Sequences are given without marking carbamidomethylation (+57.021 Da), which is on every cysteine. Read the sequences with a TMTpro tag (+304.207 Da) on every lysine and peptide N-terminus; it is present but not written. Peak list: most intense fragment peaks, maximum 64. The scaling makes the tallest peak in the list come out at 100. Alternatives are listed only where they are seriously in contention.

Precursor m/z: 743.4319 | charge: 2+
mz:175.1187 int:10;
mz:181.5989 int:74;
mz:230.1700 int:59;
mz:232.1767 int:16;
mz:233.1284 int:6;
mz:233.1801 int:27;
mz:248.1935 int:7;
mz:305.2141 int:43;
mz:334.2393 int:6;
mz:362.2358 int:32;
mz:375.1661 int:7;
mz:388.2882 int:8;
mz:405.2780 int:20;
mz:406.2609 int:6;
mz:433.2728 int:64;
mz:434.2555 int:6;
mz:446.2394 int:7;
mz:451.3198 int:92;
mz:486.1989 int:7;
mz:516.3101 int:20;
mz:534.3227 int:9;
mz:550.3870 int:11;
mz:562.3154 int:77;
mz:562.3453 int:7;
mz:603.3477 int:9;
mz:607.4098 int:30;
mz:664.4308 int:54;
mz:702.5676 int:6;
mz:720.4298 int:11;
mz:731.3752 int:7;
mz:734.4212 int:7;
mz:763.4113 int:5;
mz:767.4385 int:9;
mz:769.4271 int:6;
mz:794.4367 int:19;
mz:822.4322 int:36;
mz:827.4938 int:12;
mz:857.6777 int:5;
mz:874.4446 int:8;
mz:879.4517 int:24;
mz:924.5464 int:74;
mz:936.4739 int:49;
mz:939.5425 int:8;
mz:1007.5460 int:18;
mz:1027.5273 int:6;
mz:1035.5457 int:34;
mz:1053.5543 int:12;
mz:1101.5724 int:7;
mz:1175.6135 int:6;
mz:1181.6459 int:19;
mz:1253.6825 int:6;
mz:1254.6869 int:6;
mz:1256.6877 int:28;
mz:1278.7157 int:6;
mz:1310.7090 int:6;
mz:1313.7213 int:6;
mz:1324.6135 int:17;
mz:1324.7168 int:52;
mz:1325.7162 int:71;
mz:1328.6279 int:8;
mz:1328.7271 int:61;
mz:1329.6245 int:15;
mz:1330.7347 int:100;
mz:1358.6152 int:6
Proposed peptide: GAT[+27.9949]PYGGVK
How sure: very likely
Formula: C55[13C]14H110N12[15N]4O19 | Calculated monoisotopic mass: 1484.8484 Da | Error: +0.6 ppm | Intensity explained: 48% | Bond coverage: 8 of 8 | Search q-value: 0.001 | From protein: Acetyl-CoA acetyltransferase, mitochondrial (Acat1, Q8QZT1) | Protein's organism: Mus musculus | Residues the ladder does not order: none
Peak identities:
ion	m/z
tag ion	305.2141
a1	334.2393
b1	362.2358
PYGG internal	375.1661
a2	405.2780
b2	433.2728
y1	451.3198
a3	534.3227
y2	550.3870
b3	562.3154
y3	607.4098
y4	664.4308
precursor-H2O++	734.4212
a5	794.4367
b5	822.4322
y5	827.4938
b6	879.4517
y6	924.5464
b7	936.4739
a8	1007.5460
b8	1035.5457

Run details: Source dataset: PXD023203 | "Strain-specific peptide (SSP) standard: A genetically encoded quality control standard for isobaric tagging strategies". The sample was obtained from Mus musculus. Protein digestion was performed with trypsin. Fragmentation by HCD; spectra measured on Orbitrap Eclipse.